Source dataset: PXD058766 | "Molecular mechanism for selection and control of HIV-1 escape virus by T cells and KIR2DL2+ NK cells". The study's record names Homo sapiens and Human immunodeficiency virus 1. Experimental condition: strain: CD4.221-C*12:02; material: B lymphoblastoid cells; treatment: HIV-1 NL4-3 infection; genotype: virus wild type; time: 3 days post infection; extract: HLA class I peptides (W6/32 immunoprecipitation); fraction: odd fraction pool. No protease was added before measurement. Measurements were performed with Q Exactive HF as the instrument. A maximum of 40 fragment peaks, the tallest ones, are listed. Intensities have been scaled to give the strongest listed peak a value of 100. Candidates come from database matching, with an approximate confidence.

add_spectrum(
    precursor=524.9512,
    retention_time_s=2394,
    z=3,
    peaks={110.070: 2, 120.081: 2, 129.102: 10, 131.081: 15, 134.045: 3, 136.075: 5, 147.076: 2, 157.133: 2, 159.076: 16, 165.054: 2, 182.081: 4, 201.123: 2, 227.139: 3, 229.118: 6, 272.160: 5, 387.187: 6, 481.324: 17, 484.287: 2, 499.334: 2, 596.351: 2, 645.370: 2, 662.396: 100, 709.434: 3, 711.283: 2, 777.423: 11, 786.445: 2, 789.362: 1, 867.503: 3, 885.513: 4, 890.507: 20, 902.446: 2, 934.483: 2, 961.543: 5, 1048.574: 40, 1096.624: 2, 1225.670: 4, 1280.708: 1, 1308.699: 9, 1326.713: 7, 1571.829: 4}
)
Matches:
- NAKAVVKTFHETLD 0.90
Formula: C70H113N19O22
Precursor mass error: +0.6 ppm
Share of listed intensity explained: 11%
Backbone bonds with an ion: 5 of 13
Protein match: CD81 antigen (CD81, P60033)
Residues: 142-155
Order taken from the database: N1-V5, V6-H10
Annotated peaks: 110.070 H immonium, 120.081 F immonium, 134.045 y1, 229.118 y2-18, 484.287 b5, 1096.624 b10, 1225.670 b11, 1308.699 b12-18, 1326.713 b12
Likely interfering peptide: SAIDPRVKY (2+, m/z 524.79): 159.076 b2, 182.081 y1, 272.160 b3, 387.187 b4, 662.396 y5, 777.423 y6, 867.503 b8, 890.507 y7, 961.543 y8